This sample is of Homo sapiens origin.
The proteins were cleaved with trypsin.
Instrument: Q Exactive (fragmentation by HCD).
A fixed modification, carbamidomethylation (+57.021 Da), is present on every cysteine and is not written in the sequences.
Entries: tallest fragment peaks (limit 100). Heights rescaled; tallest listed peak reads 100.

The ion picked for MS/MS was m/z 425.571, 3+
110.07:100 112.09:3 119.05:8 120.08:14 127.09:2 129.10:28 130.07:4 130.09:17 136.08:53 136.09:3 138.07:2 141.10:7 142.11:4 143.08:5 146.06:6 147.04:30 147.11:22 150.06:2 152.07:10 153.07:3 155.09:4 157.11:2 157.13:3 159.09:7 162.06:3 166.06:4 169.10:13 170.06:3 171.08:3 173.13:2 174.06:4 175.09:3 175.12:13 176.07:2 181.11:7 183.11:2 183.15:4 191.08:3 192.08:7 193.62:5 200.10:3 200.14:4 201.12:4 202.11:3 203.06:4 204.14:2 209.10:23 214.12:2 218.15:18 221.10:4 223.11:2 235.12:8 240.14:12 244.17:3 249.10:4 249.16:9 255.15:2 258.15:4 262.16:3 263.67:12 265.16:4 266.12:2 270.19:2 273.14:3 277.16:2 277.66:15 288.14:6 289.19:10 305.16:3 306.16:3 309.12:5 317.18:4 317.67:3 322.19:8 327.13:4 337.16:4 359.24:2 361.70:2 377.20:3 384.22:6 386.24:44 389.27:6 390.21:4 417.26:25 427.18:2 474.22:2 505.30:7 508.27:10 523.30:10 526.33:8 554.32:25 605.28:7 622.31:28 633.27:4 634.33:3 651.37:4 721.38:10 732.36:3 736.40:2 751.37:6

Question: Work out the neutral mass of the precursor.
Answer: 1273.691 Da; that is (m/z − 1.00728) times 3.

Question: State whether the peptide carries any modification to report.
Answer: Negative.

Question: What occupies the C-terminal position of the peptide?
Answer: Arginine, i.e. R.

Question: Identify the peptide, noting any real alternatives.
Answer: RIFHVNWFR [firm, 99%]

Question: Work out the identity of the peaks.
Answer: y1 at 175.12, y2 at 322.19, y3 at 508.27, y4 at 622.31, y5 at 721.38, b2 at 270.19, b3 at 417.26, b4 at 554.32, b4++ at 277.66, b6++ at 384.22, y1-H2O at 157.11, y2-NH3 at 305.16, y4-NH3 at 605.28, b2-NH3++ at 127.09, a3 at 389.27, a4 at 526.33, imm. H at 110.07, imm. R-NH3 at 112.09, imm. F at 120.08, imm. W at 159.09

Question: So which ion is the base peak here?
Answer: The peak at m/z 110.07 is imm. H: the immonium ion of histidine.

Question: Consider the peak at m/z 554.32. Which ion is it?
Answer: The annotation at m/z 554.32 is b4, which stands for the first 4 residues (RIFH), charge 1+.

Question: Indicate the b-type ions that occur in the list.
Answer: b2, b3, b4 and b6.

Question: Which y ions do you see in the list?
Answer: y1, y2, y3, y4 and y5.